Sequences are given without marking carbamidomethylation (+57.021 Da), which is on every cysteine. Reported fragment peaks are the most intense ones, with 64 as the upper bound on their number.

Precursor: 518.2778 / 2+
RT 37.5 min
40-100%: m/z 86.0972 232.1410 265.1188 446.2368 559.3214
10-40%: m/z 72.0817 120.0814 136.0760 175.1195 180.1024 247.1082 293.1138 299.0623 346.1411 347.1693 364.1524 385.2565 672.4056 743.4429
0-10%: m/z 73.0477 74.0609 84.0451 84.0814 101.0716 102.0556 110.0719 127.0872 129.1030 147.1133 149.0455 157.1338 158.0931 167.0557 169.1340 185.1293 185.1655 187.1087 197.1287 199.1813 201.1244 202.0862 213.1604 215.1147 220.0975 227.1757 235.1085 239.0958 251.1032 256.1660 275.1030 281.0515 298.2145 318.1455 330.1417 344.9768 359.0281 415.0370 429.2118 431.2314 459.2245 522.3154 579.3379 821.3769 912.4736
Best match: EYALIVN[Deamidated]GR, probability 99%
Modifications: deamidation on N7 | Formula: C46H74N12O15 | Calculated mass: 1034.5397 Da | Precursor error: +1.3 ppm | Share of listed intensity explained: 73% | Backbone bonds with an ion: 7 of 8 | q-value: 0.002 | Protein match: Mitochondrial genome maintenance protein MGM101 (FUG_LOCUS839, A0A4U9F0P9) | Protein's organism: Gibberella zeae | Observed mass: 1034.541 Da | Residues the ladder does not order: E1-Y2
Fragment annotation: 72.08 is immonium V; 84.05 is immonium E-H2O; 86.10 is immonium L/I; 102.06 is a(1); 136.08 is immonium Y; 157.13 is AL-CO internal; 158.09 is y(1)-NH3; 175.12 is y(1); 185.13 is AL internal; 185.17 is IV-CO internal; 199.18 is LI-CO internal; 213.16 is IV internal; 215.11 is y(2)-NH3; 227.18 is LI internal; 232.14 is y(2); 235.11 is YA internal; 265.12 is a(2); 275.10 is b(2)-H2O; 293.11 is b(2); 298.21 is ALI internal; 330.14 is y(3)-NH3; 346.14 is b(3)-H2O; 347.17 is y(3); 364.15 is b(3); 429.21 is y(4)-NH3; 446.24 is y(4); 459.22 is b(4)-H2O; 559.32 is y(5); 672.41 is y(6); 743.44 is y(7)

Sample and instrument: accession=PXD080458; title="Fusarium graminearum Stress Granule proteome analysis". Organism of origin: Fusarium graminearum. Sample details: extract: stress granule-enriched fraction. The digest was prepared with trypsin. The data come from Q Exactive.